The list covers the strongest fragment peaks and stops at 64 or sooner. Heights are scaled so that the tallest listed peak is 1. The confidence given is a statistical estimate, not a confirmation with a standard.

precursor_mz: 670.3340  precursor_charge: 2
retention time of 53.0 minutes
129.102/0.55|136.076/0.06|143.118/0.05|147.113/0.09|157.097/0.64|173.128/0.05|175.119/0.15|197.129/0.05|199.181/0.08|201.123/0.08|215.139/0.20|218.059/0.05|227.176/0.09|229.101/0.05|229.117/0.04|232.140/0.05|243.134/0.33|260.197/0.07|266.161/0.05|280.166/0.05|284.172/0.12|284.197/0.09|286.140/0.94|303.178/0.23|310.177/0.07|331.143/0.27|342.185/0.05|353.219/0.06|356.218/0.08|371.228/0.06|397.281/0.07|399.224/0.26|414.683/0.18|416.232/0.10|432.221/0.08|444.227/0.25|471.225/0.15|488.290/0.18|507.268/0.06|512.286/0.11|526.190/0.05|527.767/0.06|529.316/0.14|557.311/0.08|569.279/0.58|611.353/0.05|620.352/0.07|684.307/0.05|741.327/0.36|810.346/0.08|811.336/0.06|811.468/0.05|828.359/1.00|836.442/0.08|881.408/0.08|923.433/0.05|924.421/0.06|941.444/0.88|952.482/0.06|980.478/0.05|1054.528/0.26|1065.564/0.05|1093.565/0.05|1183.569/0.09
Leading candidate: (carb)-LEILSGDHEQR
P(correct): 0.99
Precursor mass error: +0.5 ppm
Matched intensity: 73%
Bonds covered: 10 of 10
From protein: La-related protein 7 (LARP7, Q4G0J3)
Position in protein: 521-531
Protein's organism: Homo sapiens
Precursor neutral mass: 1338.653 Da
Annotated peaks: 175.119 [y1+]; 303.178 [y2+]; 432.221 [y3+]; 569.279 [y4+]; 684.307 [y5+]; 741.327 [y6+]; 828.359 [y7+]; 414.683 [y7++]; 941.444 [y8+]; 471.225 [y8++]; 1054.528 [y9+]; 527.767 [y9++]; 1183.569 [y10+]; 157.097 [b1+]; 286.140 [b2+]; 399.224 [b3+]; 810.346 [y7-H2O+]; 811.336 [y7-NH3+]; 923.433 [y8-H2O+]; 924.421 [y8-NH3+]; 129.102 [a1+]; 371.228 [a3+]; 173.128 [int LS-CO]; 199.181 [int IL-CO]; 201.123 [int LS]; 215.139 [int EI-CO]; 227.176 [int IL]; 243.134 [int EI]; 356.218 [int EIL]

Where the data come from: Sample from Homo sapiens. Sample conditions: clinical group: histologically normal; time: adult; material: CD4+ T cells; extract: basic reversed-phase peptide fractionation; method: basic reversed-phase fractionation, LTQ Orbitrap Elite; fraction: 02. Protease used: trypsin. The fragmentation method was HCD.